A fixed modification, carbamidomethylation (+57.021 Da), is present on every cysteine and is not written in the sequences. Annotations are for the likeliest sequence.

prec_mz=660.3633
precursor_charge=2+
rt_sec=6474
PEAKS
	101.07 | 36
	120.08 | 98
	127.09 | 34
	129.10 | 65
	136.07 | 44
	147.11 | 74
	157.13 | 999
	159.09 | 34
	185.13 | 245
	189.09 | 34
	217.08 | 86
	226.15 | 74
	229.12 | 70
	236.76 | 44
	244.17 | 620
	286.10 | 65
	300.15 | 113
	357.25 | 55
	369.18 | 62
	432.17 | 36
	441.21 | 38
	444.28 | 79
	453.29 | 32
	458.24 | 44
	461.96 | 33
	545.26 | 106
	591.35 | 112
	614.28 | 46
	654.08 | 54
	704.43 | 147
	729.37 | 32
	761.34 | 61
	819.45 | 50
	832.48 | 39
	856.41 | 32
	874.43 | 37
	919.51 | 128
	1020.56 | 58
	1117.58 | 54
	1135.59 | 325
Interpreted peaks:
147.11: y1
244.17: y2
357.25: y3
444.28: y4
591.35: y5
704.43: y6
832.48: y7
919.51: y8
1020.56: y9
1135.59: y10
185.13: b2
300.15: b3
729.37: b7
129.10: y1-H2O
226.15: y2-H2O
1117.58: y10-H2O
157.13: a2
189.09: TS internal
217.08: DT internal
229.12: ID internal
432.17: DTSQ internal
101.07: imm. Q
120.08: imm. F
Shortlist:
1) AIDTSQLFSIPK | almost certain
PTMs: none
Chemical formula: C60H98N14O19
Explained intensity: 81%
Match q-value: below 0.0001
Precursor neutral mass: 1318.712 Da
Stretches of unproven order: A1-I2

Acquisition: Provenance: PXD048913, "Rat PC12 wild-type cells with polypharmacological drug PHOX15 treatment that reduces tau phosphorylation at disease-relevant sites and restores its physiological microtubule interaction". Material from Rattus norvegicus was analysed. The proteins underwent trypsin digestion. The spectra were recorded on Q Exactive.